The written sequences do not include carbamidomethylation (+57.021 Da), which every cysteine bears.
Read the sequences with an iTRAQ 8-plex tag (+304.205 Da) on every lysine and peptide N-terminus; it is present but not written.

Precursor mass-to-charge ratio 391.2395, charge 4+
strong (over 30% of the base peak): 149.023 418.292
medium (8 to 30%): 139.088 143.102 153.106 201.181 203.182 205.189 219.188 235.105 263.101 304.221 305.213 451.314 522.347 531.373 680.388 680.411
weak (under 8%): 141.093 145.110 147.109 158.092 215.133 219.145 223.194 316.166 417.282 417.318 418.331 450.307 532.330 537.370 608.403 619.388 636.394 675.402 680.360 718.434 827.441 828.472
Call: LFDFVNAK 90%
Modified residues: only the fixed ones
Chemical formula: C60[13C]14H116N16[15N]2O18
Monoisotopic mass: 1560.9125 Da
Intensity explained: 27%
Backbone bonds with an ion: 6 of 7
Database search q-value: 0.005
Taxon: Felis catus
Measured neutral mass: 1560.929 Da
Residues the ladder does not order: F2-D3
Identified fragments:
451.314  y1
522.347  y2
636.394  y3
418.292  b1
680.388  b3
827.441  b4
718.434  y4-NH3
537.370  a2
305.213  cleaved tag

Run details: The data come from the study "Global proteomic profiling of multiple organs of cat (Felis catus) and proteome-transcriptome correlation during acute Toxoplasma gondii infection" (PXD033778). Sample species: Felis catus. Peptides were generated by digestion with trypsin. Data acquired on TripleTOF 5600.